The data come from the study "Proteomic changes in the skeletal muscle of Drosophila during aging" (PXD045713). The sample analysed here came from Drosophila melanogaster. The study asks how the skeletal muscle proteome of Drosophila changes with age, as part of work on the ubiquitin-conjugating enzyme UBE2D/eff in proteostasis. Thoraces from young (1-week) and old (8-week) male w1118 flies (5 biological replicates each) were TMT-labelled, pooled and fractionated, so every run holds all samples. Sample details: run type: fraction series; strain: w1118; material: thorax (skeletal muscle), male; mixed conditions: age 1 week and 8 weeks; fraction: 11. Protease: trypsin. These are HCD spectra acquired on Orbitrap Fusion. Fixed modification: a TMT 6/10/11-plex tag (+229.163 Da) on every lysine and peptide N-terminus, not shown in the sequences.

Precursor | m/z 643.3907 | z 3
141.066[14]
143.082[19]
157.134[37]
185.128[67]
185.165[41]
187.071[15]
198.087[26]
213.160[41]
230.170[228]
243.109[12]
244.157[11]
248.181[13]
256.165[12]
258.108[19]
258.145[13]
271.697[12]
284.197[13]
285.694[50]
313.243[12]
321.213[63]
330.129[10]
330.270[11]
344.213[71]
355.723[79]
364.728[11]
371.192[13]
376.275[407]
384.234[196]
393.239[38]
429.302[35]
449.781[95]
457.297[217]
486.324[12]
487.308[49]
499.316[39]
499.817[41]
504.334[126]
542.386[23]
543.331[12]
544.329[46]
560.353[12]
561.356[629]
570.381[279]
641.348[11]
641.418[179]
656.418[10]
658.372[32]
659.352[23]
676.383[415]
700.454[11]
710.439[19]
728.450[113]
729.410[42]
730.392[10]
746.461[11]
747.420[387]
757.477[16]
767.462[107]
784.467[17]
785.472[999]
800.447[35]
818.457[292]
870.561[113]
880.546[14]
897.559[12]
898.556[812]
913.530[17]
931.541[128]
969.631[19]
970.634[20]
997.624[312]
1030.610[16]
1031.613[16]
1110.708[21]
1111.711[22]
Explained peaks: y_1 +K at 376.275 | y_2 +Q at 504.334 | y_3 +G at 561.356 | y_4 +D at 676.383 | y_5 +A at 747.420 | y_6 +A at 818.457 | y_7 +L at 931.541 | y_8 +V at 1030.610 | b_1 +N at 344.213 | b_2 +L at 457.297 | b_3 +I at 570.381 | b_4 +A at 641.418 | b_5 +S at 728.450 | b_6 +G at 785.472 | b_7 +L at 898.556 | b_8 +V at 997.624 | b_9 +L at 1110.708 | y_2-H2O at 486.324 | y_2-NH3 at 487.308 | y_2-NH3 2+ at 244.157 | y_3-NH3 at 544.329 | y_4-H2O at 658.372 | y_4-NH3 at 659.352 | y_5-H2O at 729.410 | y_5-NH3 at 730.392 | y_6-H2O at 800.447 | y_7-H2O at 913.530 | y_14-NH3 2+ at 784.467 | b_5-H2O at 710.439 | b_6-H2O at 767.462 | b_7-H2O at 880.546 | a_2 at 429.302 | a_3 at 542.386 | a_5 at 700.454 | a_6 at 757.477 | a_7 at 870.561 | a_8 at 969.631 | int. AA at 143.082 | int. IA-CO at 157.134 | int. IA at 185.128 | int. LV-CO at 185.165 | int. AD at 187.071 | int. LV at 213.160 | int. LAA at 256.165 | int. AAD at 258.108 | int. SGL at 258.145 | int. VLA at 284.197 | int. LAAD at 371.192 | intact tag at 230.170 | a_8 M+1 at 970.634 | y_8 M+1 at 1031.613 | b_9 M+1 at 1111.711
ID: NLIASGLVLAADGQK
Probability: 99%
Modified residues: only the fixed ones
Chemical formula: C80[13C]8H152N20[15N]2O25
Error: -0.3 ppm
Intensity explained: 89%
Backbone bonds with an ion: 14 of 14
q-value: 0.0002
From protein: Isoleucine--tRNA ligase, cytoplasmic (IleRS, Q8MSW0)
Organism: Drosophila melanogaster
Stretches of unproven order: none